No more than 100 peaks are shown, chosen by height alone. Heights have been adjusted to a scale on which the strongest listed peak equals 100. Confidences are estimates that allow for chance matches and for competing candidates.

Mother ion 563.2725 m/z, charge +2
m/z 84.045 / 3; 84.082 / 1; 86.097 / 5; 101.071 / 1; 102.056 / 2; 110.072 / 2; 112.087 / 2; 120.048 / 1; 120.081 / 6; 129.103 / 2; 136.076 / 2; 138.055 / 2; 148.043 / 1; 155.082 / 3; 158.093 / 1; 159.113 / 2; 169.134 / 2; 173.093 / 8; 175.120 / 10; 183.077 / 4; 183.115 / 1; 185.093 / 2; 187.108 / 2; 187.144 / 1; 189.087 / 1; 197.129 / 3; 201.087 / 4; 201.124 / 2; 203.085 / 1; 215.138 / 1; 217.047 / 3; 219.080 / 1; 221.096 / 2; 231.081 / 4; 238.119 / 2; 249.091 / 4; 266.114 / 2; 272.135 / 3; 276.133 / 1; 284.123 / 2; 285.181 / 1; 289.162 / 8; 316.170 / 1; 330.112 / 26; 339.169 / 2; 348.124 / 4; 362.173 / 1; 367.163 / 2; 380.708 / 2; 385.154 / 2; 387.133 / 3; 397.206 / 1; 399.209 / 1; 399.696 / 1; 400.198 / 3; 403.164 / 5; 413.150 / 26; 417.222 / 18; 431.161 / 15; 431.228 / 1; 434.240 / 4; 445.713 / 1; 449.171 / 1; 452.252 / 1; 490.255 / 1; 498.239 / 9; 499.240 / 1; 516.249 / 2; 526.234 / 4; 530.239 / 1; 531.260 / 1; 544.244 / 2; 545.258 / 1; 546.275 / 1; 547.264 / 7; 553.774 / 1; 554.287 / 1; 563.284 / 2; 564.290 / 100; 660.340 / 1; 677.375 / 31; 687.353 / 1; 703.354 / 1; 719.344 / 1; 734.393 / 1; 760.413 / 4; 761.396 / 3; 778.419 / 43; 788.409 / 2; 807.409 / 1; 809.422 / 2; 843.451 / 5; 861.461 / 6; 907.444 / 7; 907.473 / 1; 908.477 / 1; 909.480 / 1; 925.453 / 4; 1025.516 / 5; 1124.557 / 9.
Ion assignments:
y1 175.120
y2 289.162
y3 417.222
y5 677.375
y6 778.419
y7 925.453
b2 201.087
b3 348.124
b4 449.171
y1-NH3 158.093
y2-NH3 272.135
y3-H2O 399.209
y3-NH3 400.198
y4-NH3 547.264
y5-NH3 660.340
y6-H2O 760.413
y6-NH3 761.396
y6-H2O++ 380.708
y7-CH4SO 861.461
y7-H2O 907.444
b2-H2O 183.077
b3-CH4SO 284.123
b3-H2O 330.112
b4-H2O 431.161
b5-H2O 544.244
a1 102.056
a2 173.093
internal-TI-CO 187.144
internal-TI-H2O 197.129
internal-TI 215.138
internal-AM[+15.9949] 219.080
internal-M[+15.9949]T-CO 221.096
internal-M[+15.9949]T-H2O 231.081
internal-M[+15.9949]T 249.091
internal-FQ 276.133
internal-M[+15.9949]TI 362.173
Imm-E-H2O 84.045
Imm-L/I 86.097
Imm-Q 101.071
Imm-R-NH3 112.087
Imm-F 120.081
Plausible peptides: {"EAM[+15.9949]TIFQNR": "almost certain"}
Modifications: oxidation on M3 | Formula: C47H76N14O16S | Calculated mass: 1124.5284 Da | Mass error: +1.8 ppm | Share of listed intensity explained: 52% | Cleavages seen: 6 of 8 | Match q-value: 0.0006 | Protein: Centrosomal protein POC5 (POC5, Q8NA72) | Location: 365-373 | Observed mass: 1124.530 Da | Order taken from the database: E1-A2, I5-F6

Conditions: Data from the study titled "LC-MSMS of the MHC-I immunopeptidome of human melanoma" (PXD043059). The sample was taken from Homo sapiens. Recorded for this sample: extract: MHC class I immunoprecipitated peptides. No protease was added before measurement. Spectra were acquired on orbitrap.